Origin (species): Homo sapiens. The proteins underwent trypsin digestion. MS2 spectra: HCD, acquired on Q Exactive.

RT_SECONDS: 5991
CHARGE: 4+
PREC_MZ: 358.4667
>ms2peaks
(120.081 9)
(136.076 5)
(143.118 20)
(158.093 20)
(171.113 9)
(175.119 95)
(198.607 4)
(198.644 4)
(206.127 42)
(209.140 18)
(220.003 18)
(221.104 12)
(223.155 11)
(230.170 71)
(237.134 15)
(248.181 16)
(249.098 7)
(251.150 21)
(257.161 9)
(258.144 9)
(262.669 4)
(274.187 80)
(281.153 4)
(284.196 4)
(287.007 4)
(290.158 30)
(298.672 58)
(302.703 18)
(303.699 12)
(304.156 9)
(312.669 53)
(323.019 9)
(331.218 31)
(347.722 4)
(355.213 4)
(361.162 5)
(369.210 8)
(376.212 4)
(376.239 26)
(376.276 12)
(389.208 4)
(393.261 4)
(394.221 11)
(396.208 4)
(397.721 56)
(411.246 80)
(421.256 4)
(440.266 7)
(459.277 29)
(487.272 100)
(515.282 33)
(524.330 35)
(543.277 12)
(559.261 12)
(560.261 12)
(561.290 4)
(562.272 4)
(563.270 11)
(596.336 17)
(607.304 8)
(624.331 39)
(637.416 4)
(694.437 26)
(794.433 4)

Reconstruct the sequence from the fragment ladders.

Neutral mass 1429.838 Da (precursor m/z 358.4667, 4+).

Reading the y ions from the C-terminus, with water plus a proton (19.018) as the start:
y1 175.119: +156.101 = R
y2 274.187: +99.068 = V
y3 411.246: +137.059 = H
y4 524.330: +113.084 = L/I
y5 637.416: +113.086 = L/I
y6 694.437: +57.021 = G
Whole peptide (MH+) minus the last y ion: 736.41 = a gap, left open

b ladder, starting at 1.007 for a proton, read from the N-terminus:
b2 487.272: +486.265 = a gap that fits A + W, or C(+57.02) + P, or E + Q, after taking off the terminal +229.16 (order open)
b3 624.331: +137.059 = H
b5 794.433: +170.102 = a gap that fits A + V, or G + L/I (order open)

Joining the ladders at b 624.331 and y 694.437: 113.08 = L/I

From these steps alone: <gap 486.265>HLGLLHVR. Each L may be isoleucine.

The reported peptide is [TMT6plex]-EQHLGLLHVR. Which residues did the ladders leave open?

[TMT6plex]-EQ accounts for the 486.265 gap (calc. 486.264).
Peptide mass: 1429.836 Da (calculated).

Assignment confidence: 0.99
Peaks accounted for: 143.118 (int LG-CO), 158.093 (y1-NH3+), 171.113 (int LG), 175.119 (y1+), 206.127 (y3++), 209.140 (int HV-CO), 223.155 (int HL-CO), 230.170 (whole tag), 237.134 (int HV), 251.150 (int HL), 257.161 (y2-NH3+), 262.669 (y4++), 274.187 (y2+), 284.196 (int LGL), 304.156 (b3-NH3++), 312.669 (b3++), 331.218 (a1+), 347.722 (y6++), 369.210 (b4++), 389.208 (b5-NH3++), 394.221 (y3-NH3+), 397.721 (b5++), 411.246 (y3+), 421.256 (int HLGL), 459.277 (a2+), 487.272 (b2+), 524.330 (y4+), 596.336 (a3+), 607.304 (b3-NH3+), 624.331 (b3+), 637.416 (y5+), 694.437 (y6+), 794.433 (b5+)